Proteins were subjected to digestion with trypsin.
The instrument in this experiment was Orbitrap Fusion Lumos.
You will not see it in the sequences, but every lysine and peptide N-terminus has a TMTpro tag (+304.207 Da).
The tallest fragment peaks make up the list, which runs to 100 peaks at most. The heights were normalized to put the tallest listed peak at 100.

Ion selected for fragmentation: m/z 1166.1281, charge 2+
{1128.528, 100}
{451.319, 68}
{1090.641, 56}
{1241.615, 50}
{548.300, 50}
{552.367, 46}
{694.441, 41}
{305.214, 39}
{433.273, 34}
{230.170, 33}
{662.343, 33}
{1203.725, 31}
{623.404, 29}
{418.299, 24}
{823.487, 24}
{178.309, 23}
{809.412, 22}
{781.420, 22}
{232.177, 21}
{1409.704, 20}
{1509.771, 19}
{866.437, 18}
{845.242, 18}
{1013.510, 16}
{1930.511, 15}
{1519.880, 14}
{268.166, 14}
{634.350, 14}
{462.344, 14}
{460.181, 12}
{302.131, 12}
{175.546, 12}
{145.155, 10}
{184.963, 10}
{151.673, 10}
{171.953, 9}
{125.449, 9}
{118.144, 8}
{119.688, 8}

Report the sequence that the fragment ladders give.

Precursor (2+) at m/z 1166.1281: neutral mass 2330.242 Da.

Series: y; read from: C-terminus; start: water plus a proton (19.018):
y1 451.319: +432.301 = K(+304.21)
y2 552.367: +101.048 = T
y3 623.404: +71.037 = A
y4 694.441: +71.037 = A
y5 823.487: +129.046 = E
y(n) 1090.641: +267.154 = a stretch of undetermined residues
y(n) 1203.725: +113.084 = L/I
Subtract the last y ion from the whole peptide (MH+): 1127.52 = a stretch of undetermined residues

b fragments, read from the N-terminus, starting with one proton (1.007):
b1 433.273: +432.266 = Q with the terminal +304.21
b2 548.300: +115.027 = D
b3 662.343: +114.043 = N
b4 809.412: +147.069 = F
b5 866.437: +57.025 = G
b6 1013.510: +147.073 = F
b7 1128.528: +115.018 = D
b8 1241.615: +113.087 = L/I
b10 1409.704: +168.089 = a mass that would fit A + P

Joining the ladders at b 1409.704 and y 823.487: 99.07 = V

Putting the steps together: QDNFGFDL<gap 168.089>VEAATK. This is not a full sequence. I and L are not distinguished.

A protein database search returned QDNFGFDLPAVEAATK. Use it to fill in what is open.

168.089: PA, 168.090 by calculation
Whole peptide: calculated 2330.240 Da, measured 2330.242.

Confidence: very high, 99%
Peaks accounted for: 268.17 -> internal PAV | 305.21 -> cleaved tag | 433.27 -> b1 | 451.32 -> y1 | 548.30 -> b2 | 552.37 -> y2 | 623.40 -> y3 | 634.35 -> a3 | 662.34 -> b3 | 694.44 -> y4 | 781.42 -> a4 | 809.41 -> b4 | 823.49 -> y5 | 866.44 -> b5 | 1013.51 -> b6 | 1090.64 -> y8 | 1128.53 -> b7 | 1203.73 -> y9 | 1241.62 -> b8 | 1409.70 -> b10